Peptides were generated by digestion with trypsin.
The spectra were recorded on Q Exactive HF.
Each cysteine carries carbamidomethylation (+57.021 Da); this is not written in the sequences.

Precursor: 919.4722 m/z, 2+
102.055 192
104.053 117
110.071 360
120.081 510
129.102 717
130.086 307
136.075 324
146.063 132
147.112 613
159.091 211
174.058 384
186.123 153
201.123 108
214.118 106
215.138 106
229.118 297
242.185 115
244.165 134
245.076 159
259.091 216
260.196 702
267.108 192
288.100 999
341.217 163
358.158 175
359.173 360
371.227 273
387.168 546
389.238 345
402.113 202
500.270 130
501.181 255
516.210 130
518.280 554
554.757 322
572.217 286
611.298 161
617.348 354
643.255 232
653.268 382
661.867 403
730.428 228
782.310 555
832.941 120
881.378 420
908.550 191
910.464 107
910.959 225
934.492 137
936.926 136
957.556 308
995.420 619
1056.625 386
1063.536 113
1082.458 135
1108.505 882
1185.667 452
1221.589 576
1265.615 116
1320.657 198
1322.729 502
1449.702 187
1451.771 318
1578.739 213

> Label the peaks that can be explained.
m/z 147.112: y1+ +K
m/z 260.196: y2+ +L
m/z 389.238: y3+ +E
m/z 518.280: y4+ +E
m/z 617.348: y5+ +V
m/z 730.428: y6+ +L
m/z 957.556: y8+ +NL
m/z 1056.625: y9+ +V
m/z 1185.667: y10+ +E
m/z 1322.729: y11+ +H
m/z 661.867: y11++
m/z 1451.771: y12+ +E
m/z 832.941: y14++ +NV
m/z 174.058: b1+ +(ac)-M
m/z 288.100: b2+ +N
m/z 387.168: b3+ +V
m/z 516.210: b4+ +E
m/z 653.268: b5+ +H
m/z 782.310: b6+ +E
m/z 881.378: b7+ +V
m/z 995.420: b8+ +N
m/z 1108.505: b9+ +L
m/z 554.757: b9++
m/z 1221.589: b10+ +L
m/z 611.298: b10++
m/z 1320.657: b11+ +V
m/z 1449.702: b12+ +E
m/z 1578.739: b13+ +E
m/z 129.102: y1-H2O+
m/z 130.086: y1-NH3+
m/z 242.185: y2-H2O+
m/z 371.227: y3-H2O+
m/z 500.270: y4-H2O+
m/z 146.063: a1+
m/z 359.173: a3+
m/z 910.464: prec-H2O++
m/z 910.959: prec-NH3++
m/z 186.123: int(NV-CO)
m/z 201.123: int(VE-CO)
m/z 214.118: int(NV)
m/z 229.118: int(VE)
m/z 259.091: int(EE)
m/z 267.108: int(EH)
m/z 341.217: int(NLL)
m/z 358.158: int(VEE)
m/z 102.055: immonium E
m/z 104.053: immonium M
m/z 110.071: immonium H

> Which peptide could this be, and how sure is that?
{"(ac)-MNVEHEVNLLVEELK": 0.99}

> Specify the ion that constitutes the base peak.
For m/z 288.100, the assignment is b2+: the first 2 residues (MN), charge 1+.

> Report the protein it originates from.
Costars family protein v1g158749-like (LOC116299369, A0A6P8I5P4, Actinia tenebrosa), residues 1 to 15.